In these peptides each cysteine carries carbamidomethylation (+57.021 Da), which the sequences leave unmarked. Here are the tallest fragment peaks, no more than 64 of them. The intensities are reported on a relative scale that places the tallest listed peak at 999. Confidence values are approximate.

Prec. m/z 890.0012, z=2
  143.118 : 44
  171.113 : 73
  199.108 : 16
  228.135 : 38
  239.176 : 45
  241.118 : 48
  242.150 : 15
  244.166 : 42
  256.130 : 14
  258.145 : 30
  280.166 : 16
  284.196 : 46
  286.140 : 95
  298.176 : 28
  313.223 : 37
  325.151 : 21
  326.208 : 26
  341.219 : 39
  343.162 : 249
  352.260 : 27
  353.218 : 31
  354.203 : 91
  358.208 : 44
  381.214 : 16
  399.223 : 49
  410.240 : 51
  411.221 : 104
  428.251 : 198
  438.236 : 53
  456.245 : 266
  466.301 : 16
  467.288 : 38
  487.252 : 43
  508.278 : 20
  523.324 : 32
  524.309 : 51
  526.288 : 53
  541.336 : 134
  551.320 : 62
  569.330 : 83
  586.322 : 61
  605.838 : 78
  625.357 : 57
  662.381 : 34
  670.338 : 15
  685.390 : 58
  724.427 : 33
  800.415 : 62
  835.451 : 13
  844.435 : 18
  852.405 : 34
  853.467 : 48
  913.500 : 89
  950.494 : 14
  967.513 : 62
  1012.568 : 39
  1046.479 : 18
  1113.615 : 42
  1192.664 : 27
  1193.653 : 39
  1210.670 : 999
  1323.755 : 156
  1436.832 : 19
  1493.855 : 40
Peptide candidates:
#1 DGIGLLPTVLDVVENPK (prob. 0.99)
Calculated monoisotopic mass: 1777.9826 Da
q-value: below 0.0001
Measured neutral mass: 1777.988 Da
Order taken from the database: D1-I3, P16-K17
Ion assignments:
y11 1210.670
b5 456.245
b4 343.162
a5 428.251
y12 1323.755
a6 541.336
b3 286.140
y8 913.500
b6 569.330
y11^2 605.838
int GI 171.113
y7 800.415
b6-18 551.320
y5 586.322
y6 685.390
int PTVLDV 625.357
b5-18 438.236
int PTVLD 526.288
int IGL 284.196
int GI-28 143.118
y3 358.208
y4 487.252
y10 1113.615
y2 244.166
y14 1493.855
int GIGL 341.219
y11-18 isotope 1193.653
y9 1012.568
int GIG 228.135
y12^2 662.381
a3 258.145
int PTV 298.176
y11-18 1192.664
b4-18 325.151
y13 1436.832
int PT 199.108
int PTV-18 280.166

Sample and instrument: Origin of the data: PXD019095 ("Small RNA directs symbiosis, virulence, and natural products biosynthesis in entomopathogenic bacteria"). Sample: Photorhabdus laumondii. Proteins were subjected to digestion with trypsin. Mass spectrometer used: Q Exactive.